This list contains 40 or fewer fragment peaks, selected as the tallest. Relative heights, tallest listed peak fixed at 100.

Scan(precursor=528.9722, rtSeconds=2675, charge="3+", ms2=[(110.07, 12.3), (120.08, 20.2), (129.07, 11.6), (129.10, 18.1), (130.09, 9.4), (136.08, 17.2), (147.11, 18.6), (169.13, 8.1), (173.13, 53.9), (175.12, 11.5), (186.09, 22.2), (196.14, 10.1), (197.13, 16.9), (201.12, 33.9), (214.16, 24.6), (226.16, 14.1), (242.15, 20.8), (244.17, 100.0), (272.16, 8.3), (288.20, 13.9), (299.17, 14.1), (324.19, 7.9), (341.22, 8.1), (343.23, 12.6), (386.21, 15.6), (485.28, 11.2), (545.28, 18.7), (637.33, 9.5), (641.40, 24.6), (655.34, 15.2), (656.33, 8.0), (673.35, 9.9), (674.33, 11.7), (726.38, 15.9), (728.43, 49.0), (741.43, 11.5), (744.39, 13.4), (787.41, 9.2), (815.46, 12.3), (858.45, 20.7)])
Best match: QIVSSTGALSLGQVPK [99%]
Modifications: none
Precursor error: +4.1 ppm
Explained intensity: 73%
Cleavages seen: 9 of 15
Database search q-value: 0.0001
Observed mass: 1583.895 Da
Order not shown by the fragments: Q1-I2, S4-G7, L11-Q13
Interpreted peaks: internal GA (129.07), y1-18 (129.10), y1-17 (130.09), y1 (147.11), internal VP-28 (169.13), internal LS-28 (173.13), internal GQ (186.09), internal VP (197.13), internal LS (201.12), a2 (214.16), y2-18 (226.16), b2 (242.15), y2 (244.17), internal ALS (272.16), internal LGQ (299.17), b3-17 (324.19), b3 (341.22), y3 (343.23), internal SLGQ (386.21), y6 (641.40), b7-18 (655.34), b7 (673.35), b8-18 (726.38), y7 (728.43), b8 (744.39)

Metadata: Proteins were proteolysed with trypsin. The peptide ions were fragmented by HCD.